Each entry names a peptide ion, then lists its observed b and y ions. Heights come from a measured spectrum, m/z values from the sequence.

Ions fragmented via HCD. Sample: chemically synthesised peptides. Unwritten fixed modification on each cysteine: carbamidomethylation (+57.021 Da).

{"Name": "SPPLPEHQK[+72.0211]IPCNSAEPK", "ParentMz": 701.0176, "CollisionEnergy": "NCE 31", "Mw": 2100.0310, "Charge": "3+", "mz": [147.11,185.09,244.17,282.14,323.16,373.21,395.23,444.25,531.28,543.78,645.32,648.85,758.38,785.89,886.44,902.40,958.98,1086.56,1199.64,1570.77], "abundance": [23,100,85,26,2,12,23,2,5,15,8,3,1,1,8,1,2,15,5,1], "ann": ["y1","b2","y2","b3","y6^2","y3","b4","y4","y5","b9^2","y6","b11^2","b7","b13^2","b8","y8","y16^2","b9","b10","b13"]}

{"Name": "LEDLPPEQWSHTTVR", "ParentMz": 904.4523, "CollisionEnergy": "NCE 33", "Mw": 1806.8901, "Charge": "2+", "mz": [175.12,243.13,274.19,358.16,375.24,471.24,476.28,568.30,572.28,613.34,620.81,669.33,700.37,725.88,886.45,1014.51,1143.55,1240.61,1337.66,1450.74,1565.77], "abundance": [17,10,2,37,2,2,3,1,3,3,16,100,9,2,14,8,5,32,54,2,3], "ann": ["y1","b2","y2","b3","y3","b4","y4","b5","y9^2","y5","y10^2","y11^2","y6","y12^2","y7","y8","y9","y10","y11","y12","y13"]}

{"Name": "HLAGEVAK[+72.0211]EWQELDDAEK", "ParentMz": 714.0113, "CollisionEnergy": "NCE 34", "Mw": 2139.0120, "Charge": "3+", "mz": [147.11,251.15,276.16,289.13,322.19,347.19,379.21,439.74,462.22,508.25,577.25,597.30,607.32,678.36,690.33,731.84,819.37,878.47,947.43,1007.52,1133.51,1193.59,1262.55,1462.67], "abundance": [31,57,16,3,11,23,6,4,36,42,39,7,63,81,56,8,74,56,48,100,58,11,32,9], "ann": ["y1","b2","y2","y5^2","b3","y3","b4","b8^2","y4","b5","y5","b10^2","b6","b7","y6","y11^2","y7","b8","y8","b9","y9","b10","y10","y11"]}

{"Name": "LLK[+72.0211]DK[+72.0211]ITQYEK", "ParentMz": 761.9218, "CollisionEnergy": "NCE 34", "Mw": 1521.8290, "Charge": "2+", "mz": [147.11,227.18,276.16,427.29,428.26,439.22,542.32,567.28,648.84,668.33,742.43,781.41,981.53,1096.55,1296.67,1409.75], "abundance": [85,48,19,31,29,38,9,39,17,94,13,43,46,100,86,12], "ann": ["y1","b2","y2","b3","b6^2","y3","b4","y4","y9^2","y5","b5","y6","y7","y8","y9","y10"]}

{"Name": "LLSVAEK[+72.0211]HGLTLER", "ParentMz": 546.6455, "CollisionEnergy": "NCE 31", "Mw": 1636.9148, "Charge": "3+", "mz": [175.12,209.13,227.18,304.16,314.21,413.23,413.28,417.25,484.31,513.29,518.29,577.81,611.35,613.33,631.38,662.86,688.40,706.38,732.41,762.92,825.46,1007.55,1025.57,1154.62,1225.65,1324.72], "abundance": [30,1,36,5,7,11,1,5,2,20,15,6,1,47,8,12,38,100,1,14,42,1,11,4,10,1], "ann": ["y1","y3^2","b2","y2","b3","y7^2","b4","y3","b5","y8^2","y4","y9^2","b11^2","y10^2","y5","y11^2","y6","y12^2","b13^2","y13^2","y7","b9","y8","y9","y10","y11"]}